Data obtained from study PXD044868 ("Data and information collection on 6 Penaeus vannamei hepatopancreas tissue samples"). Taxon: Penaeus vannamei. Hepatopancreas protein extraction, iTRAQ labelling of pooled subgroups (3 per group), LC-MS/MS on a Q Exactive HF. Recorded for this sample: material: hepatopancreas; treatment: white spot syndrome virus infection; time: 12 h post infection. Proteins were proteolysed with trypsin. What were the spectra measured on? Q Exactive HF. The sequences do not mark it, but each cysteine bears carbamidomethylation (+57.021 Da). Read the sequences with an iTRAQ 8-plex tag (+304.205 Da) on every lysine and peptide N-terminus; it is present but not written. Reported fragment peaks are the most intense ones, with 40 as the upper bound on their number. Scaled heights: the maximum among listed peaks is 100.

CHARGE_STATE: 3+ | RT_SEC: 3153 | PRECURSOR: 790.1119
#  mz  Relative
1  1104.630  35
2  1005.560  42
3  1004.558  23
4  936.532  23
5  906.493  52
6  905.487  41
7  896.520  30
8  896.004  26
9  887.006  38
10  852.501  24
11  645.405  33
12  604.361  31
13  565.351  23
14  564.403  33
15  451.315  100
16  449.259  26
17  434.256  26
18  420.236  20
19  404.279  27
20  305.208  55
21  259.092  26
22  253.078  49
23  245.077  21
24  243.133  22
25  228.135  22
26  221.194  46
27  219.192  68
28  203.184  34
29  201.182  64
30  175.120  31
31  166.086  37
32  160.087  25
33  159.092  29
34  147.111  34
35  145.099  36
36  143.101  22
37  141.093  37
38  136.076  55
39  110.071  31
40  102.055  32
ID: VKPEVQIADDSVIEAF
Estimated probability: 0.80
Alternatives: none close
Neutral mass: 2367.314 Da
Peak labels: 102.055: imm E, 166.086: y1+, 404.279: b1+, 645.405: b6++, 852.501: b10++, 887.006: b11-H2O++, 896.004: b11++, 936.532: b12-H2O++